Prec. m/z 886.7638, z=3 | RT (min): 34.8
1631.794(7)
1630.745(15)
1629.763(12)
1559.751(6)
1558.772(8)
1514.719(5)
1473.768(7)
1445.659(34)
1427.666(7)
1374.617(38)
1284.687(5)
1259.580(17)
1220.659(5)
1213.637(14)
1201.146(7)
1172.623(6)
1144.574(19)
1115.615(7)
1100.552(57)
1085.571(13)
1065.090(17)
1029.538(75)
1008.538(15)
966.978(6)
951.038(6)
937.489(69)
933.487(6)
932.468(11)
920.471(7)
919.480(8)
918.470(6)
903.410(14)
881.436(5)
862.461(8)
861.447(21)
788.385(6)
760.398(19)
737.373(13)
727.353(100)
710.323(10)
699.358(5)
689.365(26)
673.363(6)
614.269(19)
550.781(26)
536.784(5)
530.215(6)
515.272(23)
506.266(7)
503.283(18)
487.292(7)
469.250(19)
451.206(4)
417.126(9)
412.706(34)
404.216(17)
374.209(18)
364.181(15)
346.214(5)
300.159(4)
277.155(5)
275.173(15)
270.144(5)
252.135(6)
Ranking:
1. HAQNYLPLYIADDDPATAWVEGAK	high, 99%
Formula: C121H176N30O38; Calculated mass: 2657.2762 Da; Explained intensity: 77%; Bonds covered: 17 of 23; Source protein: NAD glycohydrolase translocation F5/8 type C domain-containing protein (MXAN_2312, Q1D9Z1); Taxon: Myxococcus xanthus; Measured neutral mass: 2657.270 Da; Residues the ladder does not order: H1-N4, P15-A16, G22-K24
Fragment ions: int. PAT-H2O at 252.14; int. PAT at 270.14; y3 at 275.17; int. YL at 277.16; b6^2 at 364.18; int. YLP at 374.21; y4 at 404.22; b7^2 at 412.71; int. ADDD at 417.13; b4 at 451.21; b8^2 at 469.25; int. YLPL at 487.29; y5 at 503.28; y10-H2O^2 at 506.27; y10^2 at 515.27; b9^2 at 550.78; b5 at 614.27; y6 at 689.37; a6 at 699.36; b6-NH3 at 710.32; b6 at 727.35; y7 at 760.40; y8 at 861.45; b8-H2O at 919.48; b8-NH3 at 920.47; b8 at 937.49; y10 at 1029.54; b9 at 1100.55; y11 at 1144.57; b10 at 1213.64; y12 at 1259.58; b11 at 1284.69; y13 at 1374.62; y14 at 1445.66; b13 at 1514.72; b14 at 1629.76

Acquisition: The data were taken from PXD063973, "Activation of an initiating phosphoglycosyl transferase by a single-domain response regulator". The biological source of the sample is Myxococcus xanthus DK 1622. Sample conditions: strain: DK1622 background; material: cells. Cleavage enzyme: trypsin. Which instrument and fragmentation? Orbitrap Exploris 480 and HCD.